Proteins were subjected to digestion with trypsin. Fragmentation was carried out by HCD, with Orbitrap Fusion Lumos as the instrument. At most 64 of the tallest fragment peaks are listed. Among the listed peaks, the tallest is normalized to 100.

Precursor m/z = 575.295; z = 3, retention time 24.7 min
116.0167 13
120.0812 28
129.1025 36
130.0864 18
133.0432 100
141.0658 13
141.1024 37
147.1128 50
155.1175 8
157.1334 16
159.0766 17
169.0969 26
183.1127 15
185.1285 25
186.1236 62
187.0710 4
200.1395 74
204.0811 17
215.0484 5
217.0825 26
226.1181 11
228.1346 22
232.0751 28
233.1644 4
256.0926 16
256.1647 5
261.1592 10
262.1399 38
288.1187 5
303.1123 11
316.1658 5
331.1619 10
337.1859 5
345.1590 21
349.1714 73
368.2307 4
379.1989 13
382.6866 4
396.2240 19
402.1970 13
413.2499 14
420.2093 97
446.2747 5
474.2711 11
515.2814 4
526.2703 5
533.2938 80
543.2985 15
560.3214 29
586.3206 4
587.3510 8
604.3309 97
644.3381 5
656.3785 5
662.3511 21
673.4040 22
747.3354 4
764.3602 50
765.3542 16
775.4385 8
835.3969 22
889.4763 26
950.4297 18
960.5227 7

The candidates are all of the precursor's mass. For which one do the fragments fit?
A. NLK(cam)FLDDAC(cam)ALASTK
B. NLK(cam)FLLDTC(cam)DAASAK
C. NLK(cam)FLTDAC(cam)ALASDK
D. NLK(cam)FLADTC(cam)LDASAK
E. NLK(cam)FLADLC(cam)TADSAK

The answer is C, NLK(cam)FLTDAC(cam)ALASDK. A count of matched b and y ions gives 5 for A, 5 for B, 16 for C, 9 for D and 6 for E.

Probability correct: 90%
Peaks accounted for: y(1) 147.1128, y(2) 262.1399, y(3) 349.1714, y(4) 420.2093, y(5) 533.2938, y(6) 604.3309, y(7) 764.3602, y(7)^2 382.6866, y(8) 835.3969, y(9) 950.4297, b(2) 228.1346, b(3) 413.2499, b(4) 560.3214, b(5) 673.4040, b(7) 889.4763, b(8) 960.5227, y(1)-18 129.1025, y(1)-17 130.0864, y(3)-18 331.1619, y(4)-18 402.1970, y(5)-18 515.2814, y(6)-18 586.3206, y(7)-17 747.3354, b(3)-17 396.2240, b(4)-17 543.2985, b(5)-17 656.3785, a(2) 200.1395, internal-AS-18 141.0658, internal-AL-28 157.1334, internal-AS 159.0766, internal-AL 185.1285, internal-DA 187.0710, internal-AC(cam)-28 204.0811, internal-TD 217.0825, internal-AC(cam) 232.0751, internal-FL-28 233.1644, internal-ALA 256.1647, internal-FL 261.1592, internal-TDA 288.1187, internal-AC(cam)A 303.1123, internal-C(cam)AL 345.1590, internal-LK(cam)F 446.2747, imm(F) 120.0812, imm(C(cam)) 133.0432